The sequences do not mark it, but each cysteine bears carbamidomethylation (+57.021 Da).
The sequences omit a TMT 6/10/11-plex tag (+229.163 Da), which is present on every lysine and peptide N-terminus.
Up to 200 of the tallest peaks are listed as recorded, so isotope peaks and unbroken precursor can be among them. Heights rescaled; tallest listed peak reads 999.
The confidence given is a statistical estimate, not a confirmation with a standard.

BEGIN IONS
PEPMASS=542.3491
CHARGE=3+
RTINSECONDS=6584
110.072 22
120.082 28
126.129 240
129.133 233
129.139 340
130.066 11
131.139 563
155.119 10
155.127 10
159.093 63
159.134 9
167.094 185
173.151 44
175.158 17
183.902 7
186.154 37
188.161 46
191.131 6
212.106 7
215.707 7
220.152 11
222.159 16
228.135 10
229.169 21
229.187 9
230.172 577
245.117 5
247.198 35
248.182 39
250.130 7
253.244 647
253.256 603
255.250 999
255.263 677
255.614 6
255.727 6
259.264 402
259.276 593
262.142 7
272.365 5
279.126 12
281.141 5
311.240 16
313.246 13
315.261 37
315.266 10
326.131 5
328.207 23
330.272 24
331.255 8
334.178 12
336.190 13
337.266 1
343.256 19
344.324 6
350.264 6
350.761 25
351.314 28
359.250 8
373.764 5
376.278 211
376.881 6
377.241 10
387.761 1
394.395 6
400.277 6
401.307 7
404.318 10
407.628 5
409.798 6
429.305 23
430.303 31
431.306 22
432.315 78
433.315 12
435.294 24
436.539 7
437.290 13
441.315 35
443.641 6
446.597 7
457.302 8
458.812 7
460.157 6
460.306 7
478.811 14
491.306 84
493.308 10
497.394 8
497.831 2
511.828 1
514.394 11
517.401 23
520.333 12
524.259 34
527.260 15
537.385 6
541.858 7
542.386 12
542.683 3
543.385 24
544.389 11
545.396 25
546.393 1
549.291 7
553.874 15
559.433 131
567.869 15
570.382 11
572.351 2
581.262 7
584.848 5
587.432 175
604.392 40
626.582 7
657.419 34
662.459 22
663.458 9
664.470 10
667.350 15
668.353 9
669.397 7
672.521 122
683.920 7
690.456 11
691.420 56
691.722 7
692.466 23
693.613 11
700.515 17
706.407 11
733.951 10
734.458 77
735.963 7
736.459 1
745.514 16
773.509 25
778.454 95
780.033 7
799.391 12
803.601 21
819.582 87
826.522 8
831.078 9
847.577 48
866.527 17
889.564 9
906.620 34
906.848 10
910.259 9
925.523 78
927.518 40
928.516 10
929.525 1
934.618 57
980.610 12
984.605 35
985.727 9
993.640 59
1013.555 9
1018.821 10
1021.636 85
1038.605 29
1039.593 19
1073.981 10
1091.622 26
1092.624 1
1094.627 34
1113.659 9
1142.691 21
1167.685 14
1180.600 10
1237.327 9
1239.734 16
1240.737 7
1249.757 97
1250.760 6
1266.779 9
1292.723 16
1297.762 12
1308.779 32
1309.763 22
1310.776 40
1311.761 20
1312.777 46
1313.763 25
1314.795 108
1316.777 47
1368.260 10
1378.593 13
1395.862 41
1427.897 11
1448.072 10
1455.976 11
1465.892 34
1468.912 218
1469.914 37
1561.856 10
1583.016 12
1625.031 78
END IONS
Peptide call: KLFSSLDK (secure, 99%)
Mods: only the fixed ones; Molecular formula: C67[13C]12H132N13[15N]3O19; Mass error: +5.3 ppm; Matched intensity: 34%; Bonds covered: 7 of 7; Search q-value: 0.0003; From protein: 3-hydroxyacyl-CoA dehydrogenase (MGAL_10B063718, A0A8B6DN32); Residues: 124-131; Species: Mytilus galloprovincialis; Residues the ladder does not order: none
Peaks accounted for: 376.278 y1 | 491.306 y2 | 604.392 y3 | 691.420 y4 | 778.454 y5 | 925.523 y6 | 1038.605 y7 | 587.432 b1 | 700.515 b2 | 350.761 b2^2 | 847.577 b3 | 934.618 b4 | 1021.636 b5 | 567.869 b6^2 | 1249.757 b7 | 359.250 y1-NH3 | 458.812 b4-H2O^2 | 559.433 a1 | 672.521 a2 | 819.582 a3 | 906.620 a4 | 1625.031 parent | 120.082 imm F | 230.172 whole tag | 126.129 reporter ion | 129.133 reporter ion | 129.139 reporter ion | 131.139 reporter ion | 1250.760 b7 M+1

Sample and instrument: Sample origin: Mytilus galloprovincialis. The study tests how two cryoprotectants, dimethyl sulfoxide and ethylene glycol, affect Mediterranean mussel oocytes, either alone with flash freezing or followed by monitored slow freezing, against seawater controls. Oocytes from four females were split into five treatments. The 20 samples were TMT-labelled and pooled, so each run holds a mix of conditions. Recorded for this sample: material: oocytes; multiplexed conditions: seawater control, DMSO 1.5 M, ethylene glycol 1.5 M, each cryoprotectant with flash freezing or monitored slow freezing; fraction: 8. Digestion of the proteins employed trypsin. What were the spectra measured on? LTQ Orbitrap Elite.